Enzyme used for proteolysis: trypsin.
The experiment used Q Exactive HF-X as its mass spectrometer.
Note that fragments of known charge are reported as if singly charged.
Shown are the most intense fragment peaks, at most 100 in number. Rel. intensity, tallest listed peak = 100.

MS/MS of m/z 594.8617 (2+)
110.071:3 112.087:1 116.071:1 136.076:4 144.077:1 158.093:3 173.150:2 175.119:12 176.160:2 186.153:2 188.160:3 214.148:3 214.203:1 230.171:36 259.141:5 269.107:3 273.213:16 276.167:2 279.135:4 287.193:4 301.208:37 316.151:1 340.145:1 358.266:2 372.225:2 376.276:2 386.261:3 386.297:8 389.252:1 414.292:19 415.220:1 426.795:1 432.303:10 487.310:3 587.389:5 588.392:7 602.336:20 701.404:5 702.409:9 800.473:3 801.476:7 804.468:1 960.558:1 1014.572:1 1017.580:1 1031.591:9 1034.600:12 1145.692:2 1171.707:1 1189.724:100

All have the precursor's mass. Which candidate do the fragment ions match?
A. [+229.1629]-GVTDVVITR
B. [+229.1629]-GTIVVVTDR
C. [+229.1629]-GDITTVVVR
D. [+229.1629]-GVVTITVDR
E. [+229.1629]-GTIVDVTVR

Best fit: A
b and y ions matched to peaks: 10 for A, 3 for B, 2 for C, 3 for D and 3 for E.

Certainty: 0.99
Marked peaks: {"112.087": "R-NH3 immonium", "158.093": "y1-NH3", "175.119": "y1", "230.171": "intact tag", "259.141": "y2-NH3", "276.167": "y2", "287.193": "b1", "316.151": "internal-VTD", "358.266": "a2", "372.225": "y3-NH3", "386.261": "b2", "389.252": "y3", "415.220": "internal-VTDV", "487.310": "b3", "587.389": "y5", "602.336": "b4", "701.404": "b5", "800.473": "b6"}